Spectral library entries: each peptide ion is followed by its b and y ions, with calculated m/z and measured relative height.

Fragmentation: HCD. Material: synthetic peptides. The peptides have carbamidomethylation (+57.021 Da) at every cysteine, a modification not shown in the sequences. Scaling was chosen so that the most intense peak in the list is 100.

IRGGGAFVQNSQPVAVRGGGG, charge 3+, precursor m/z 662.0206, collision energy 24
133.061   1 "y2", 247.104   1 "y4", 270.192   1 "b2", 330.185   1 "b7 2+", 379.719   5 "b8 2+"
385.219   37 "y9 2+", 403.205   7 "y5", 443.748   6 "b9 2+", 449.249   2 "y10 2+", 492.765   1 "y11 2+"
500.770   11 "b10 2+", 502.273   5 "y6", 512.294   3 "b6", 544.286   20 "b11 2+", 549.786   2 "y12 2+"
573.310   14 "y7", 608.315   15 "b12 2+", 613.815   2 "y13 2+", 656.841   2 "b13 2+", 659.362   17 "b7"
663.350   1 "y14 2+", 672.379   6 "y8", 706.376   1 "b14 2+", 741.894   1 "b15 2+", 758.431   21 "b8"
769.432   100 "y9", 791.428   1 "b16 2+", 869.479   1 "b17 2+", 886.489   15 "b9", 897.490   7 "y10"
984.522   5 "y11", 1000.532   5 "b10", 1087.564   4 "b11", 1098.565   4 "y12", 1215.623   12 "b12"
1226.624   1 "y13"

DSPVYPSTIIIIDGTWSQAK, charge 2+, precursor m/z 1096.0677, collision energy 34
147.113   16 "y1", 218.150   7 "y2", 300.119   62 "b3", 399.187   100 "b4", 433.241   39 "y4"
562.251   44 "b5", 619.320   30 "y5", 720.367   16 "y6", 777.389   87 "y7", 892.416   67 "y8"
896.978   12 "y16 2+", 1005.500   66 "y9", 1118.584   69 "y10", 1231.668   54 "y11", 1344.752   15 "y12"
1629.885   17 "y15"

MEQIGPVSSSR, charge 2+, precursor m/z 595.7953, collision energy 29
175.119   2 "y1", 261.090   17 "b2", 262.151   1 "y2", 316.672   3 "y6 2+", 345.182   2 "y7 2+"
349.183   5 "y3", 389.149   48 "b3", 436.215   12 "y4", 465.754   3 "y9 2+", 502.233   5 "b4"
535.283   2 "y5", 559.254   3 "b5", 632.336   33 "y6", 689.358   100 "y7", 802.442   38 "y8"
930.500   20 "y9", 1059.543   5 "y10"

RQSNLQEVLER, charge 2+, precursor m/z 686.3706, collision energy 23
175.119   100 "y1", 304.162   9 "y2", 428.717   11 "b7 2+", 478.251   12 "b8 2+", 516.314   52 "y4"
599.315   14 "b10 2+", 856.427   47 "b7", 955.496   27 "b8", 1068.580   16 "b9", 1087.574   12 "y9"
1197.622   86 "b10", 1215.633   20 "y10"

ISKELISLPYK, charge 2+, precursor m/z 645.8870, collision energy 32
147.113   16 "y1", 201.123   9 "b2", 310.176   13 "y2", 329.218   7 "b3", 407.229   100 "y3"
458.261   26 "b4", 520.313   14 "y4", 545.829   37 "y9 2+", 571.345   17 "b5", 589.345   35 "y10 2+"
607.345   37 "y5", 684.429   14 "b6", 720.429   34 "y6", 771.461   11 "b7", 833.513   44 "y7"
884.545   6 "b8", 962.556   57 "y8", 981.598   1 "b9", 1090.651   14 "y9", 1144.661   1 "b10"
1177.683   13 "y10"

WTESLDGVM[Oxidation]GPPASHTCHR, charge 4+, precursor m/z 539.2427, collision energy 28
175.119   7 "y1", 287.132   1 "y4 2+", 288.134   6 "b2", 354.835   8 "y9 3+", 399.177   3 "y6 2+"
417.177   8 "b3", 422.854   21 "y11 3+", 455.877   5 "y12 3+", 483.222   22 "y8 2+", 504.209   2 "b4"
531.749   66 "y9 2+", 560.259   95 "y10 2+", 573.256   10 "y4", 617.293   3 "b5", 633.777   100 "y11 2+"
710.315   8 "y5", 732.320   2 "b6", 769.335   6 "y14 2+", 789.341   14 "b7", 797.347   7 "y6"
868.384   5 "y7", 869.393   3 "y16 2+", 888.410   7 "b8", 965.437   17 "y8"

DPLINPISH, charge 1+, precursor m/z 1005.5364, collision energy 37
156.077   52 "y1", 213.087   39 "b2", 243.109   100 "y2", 326.171   100 "b3", 356.193   10 "y3"
439.255   17 "b4", 453.246   46 "y4", 553.298   13 "b5", 567.289   10 "y5", 650.351   4 "b6"
680.373   1 "y6", 850.467   1 "b8", 890.509   2 "y8"

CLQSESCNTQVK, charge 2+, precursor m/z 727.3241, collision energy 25
147.113   13 "y1", 246.181   10 "y2", 274.122   62 "b2", 374.240   5 "y3", 402.181   48 "b3"
475.287   6 "y4", 489.213   10 "b4", 589.330   9 "y5", 590.767   20 "y10 2+", 618.255   9 "b5"
647.309   6 "y11 2+", 705.287   3 "b6", 749.361   16 "y6", 836.393   56 "y7", 865.318   2 "b7"
965.436   28 "y8", 979.361   2 "b8", 1052.468   100 "y9", 1080.408   2 "b9", 1180.526   63 "y10"
1208.467   3 "b10", 1293.610   2 "y11", 1307.536   3 "b11"

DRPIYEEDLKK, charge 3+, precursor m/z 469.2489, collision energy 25
147.113   8 "y1", 194.650   5 "y3 2+", 241.640   1 "b4 2+", 252.163   4 "y4 2+", 272.135   6 "b2"
275.208   5 "y2", 316.684   8 "y5 2+", 323.171   4 "b5 2+", 369.188   4 "b3", 381.206   6 "y6 2+"
387.693   8 "b6 2+", 388.292   9 "y3", 452.214   2 "b7 2+", 462.737   14 "y7 2+", 482.272   100 "b4"
503.319   22 "y4", 509.727   1 "b8 2+", 519.279   1 "y8 2+", 567.806   3 "y9 2+", 630.317   1 "b10 2+"
632.361   41 "y5", 645.336   45 "b5", 761.404   35 "y6", 774.378   19 "b6", 903.421   2 "b7"
924.467   6 "y7", 1018.448   5 "b8", 1037.551   1 "y8", 1131.532   4 "b9"

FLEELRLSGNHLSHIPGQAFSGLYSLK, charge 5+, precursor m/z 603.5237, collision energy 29
147.113   14 "y1", 260.197   7 "y2", 261.160   28 "b2", 312.192   5 "y5 2+", 347.229   17 "y3"
384.219   9 "y7 2+", 457.753   10 "y8 2+", 510.292   35 "y4", 545.286   8 "b14 3+", 580.309   5 "b10 2+"
582.981   5 "b15 3+", 585.811   5 "y11 2+", 619.000   5 "y17 3+", 623.376   11 "y5", 634.338   38 "y12 2+"
634.339   38 "b17 3+", 648.838   7 "b11 2+", 677.025   80 "b18 3+", 680.398   59 "y6", 700.704   53 "b19 3+"
705.380   7 "b12 2+", 748.896   7 "b13 2+", 767.430   100 "y7", 817.426   32 "b14 2+", 873.968   37 "b15 2+"
875.470   8 "y24 3+", 914.498   29 "y8", 951.005   10 "b17 2+", 985.535   14 "y9", 1015.034   5 "b18 2+"
1050.553   7 "b19 2+"

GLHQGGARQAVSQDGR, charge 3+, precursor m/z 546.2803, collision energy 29
175.119   3 "y1", 232.140   29 "y2", 308.172   33 "b3", 389.209   4 "b8 2+", 436.230   13 "b4"
453.239   4 "b9 2+", 488.757   10 "b10 2+", 562.258   11 "y5", 572.794   10 "y11 2+", 601.305   82 "y12 2+"
661.326   5 "y6", 665.335   100 "y13 2+", 703.350   17 "b14 2+", 733.864   29 "y14 2+"

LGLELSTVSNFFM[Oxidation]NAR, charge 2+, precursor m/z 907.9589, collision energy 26
171.113   9 "b2", 175.119   13 "y1", 246.156   6 "y2", 284.197   20 "b3", 360.199   13 "y3"
413.239   67 "b4", 507.234   13 "y4", 526.324   27 "b5", 613.356   10 "b6", 645.301   1 "y11 2+"
654.303   24 "y5", 701.843   3 "y12 2+", 714.403   5 "b7", 766.364   4 "y13 2+", 801.371   16 "y6"
813.472   8 "b8", 822.906   3 "y14 2+", 851.417   5 "y15 2+", 900.504   3 "b9", 915.414   26 "y7"
1002.446   100 "y8", 1101.515   35 "y9", 1161.615   4 "b11", 1202.562   37 "y10", 1289.594   69 "y11"
1402.678   23 "y12", 1531.721   3 "y13"

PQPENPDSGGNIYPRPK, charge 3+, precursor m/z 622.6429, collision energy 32
147.113   11 "y1", 226.119   90 "b2", 244.166   9 "y2", 249.163   7 "y4 2+", 330.695   8 "y5 2+"
400.267   5 "y3", 452.214   7 "b4", 472.769   3 "y8 2+", 497.319   100 "y4", 501.280   3 "y9 2+"
544.796   8 "y10 2+", 566.257   42 "b5", 602.309   3 "y11 2+", 650.836   27 "y12 2+", 660.383   79 "y5"
707.857   19 "y13 2+", 772.379   5 "y14 2+", 773.467   22 "y6", 811.882   7 "b15 2+", 820.905   84 "y15 2+"
865.369   5 "b8", 887.510   11 "y7", 944.531   11 "y8", 979.412   5 "b10", 1001.553   15 "y9"
1088.585   18 "y10", 1093.454   19 "b11", 1203.612   4 "y11", 1206.539   6 "b12", 1300.664   26 "y12"
1414.707   5 "y13"